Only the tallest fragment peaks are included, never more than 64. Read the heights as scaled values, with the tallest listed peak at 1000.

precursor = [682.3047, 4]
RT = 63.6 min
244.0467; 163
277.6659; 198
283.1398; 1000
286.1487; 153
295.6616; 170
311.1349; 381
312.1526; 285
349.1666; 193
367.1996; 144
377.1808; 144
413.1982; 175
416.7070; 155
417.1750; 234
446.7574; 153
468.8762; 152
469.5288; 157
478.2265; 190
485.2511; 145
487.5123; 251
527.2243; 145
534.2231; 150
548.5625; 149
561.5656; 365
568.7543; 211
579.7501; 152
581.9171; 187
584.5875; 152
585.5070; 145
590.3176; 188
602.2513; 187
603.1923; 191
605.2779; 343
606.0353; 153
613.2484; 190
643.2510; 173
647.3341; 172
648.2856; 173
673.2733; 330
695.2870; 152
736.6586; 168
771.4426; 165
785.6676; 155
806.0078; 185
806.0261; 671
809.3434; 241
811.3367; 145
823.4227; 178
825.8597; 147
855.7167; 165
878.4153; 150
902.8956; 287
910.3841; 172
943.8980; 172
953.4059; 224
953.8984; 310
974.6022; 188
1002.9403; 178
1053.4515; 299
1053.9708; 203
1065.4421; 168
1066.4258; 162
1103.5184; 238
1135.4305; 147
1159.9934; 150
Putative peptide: none found
Observed mass: 2725.190 Da

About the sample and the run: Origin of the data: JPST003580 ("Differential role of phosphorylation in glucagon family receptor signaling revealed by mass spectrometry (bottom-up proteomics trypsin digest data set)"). The sample material stems from Homo sapiens. The sample: strain: FreeStyle 293-F; material: cells; treatment: GIP (1-42); dose: 1 µM; time: 10 min. Peptides were generated by digestion with trypsin.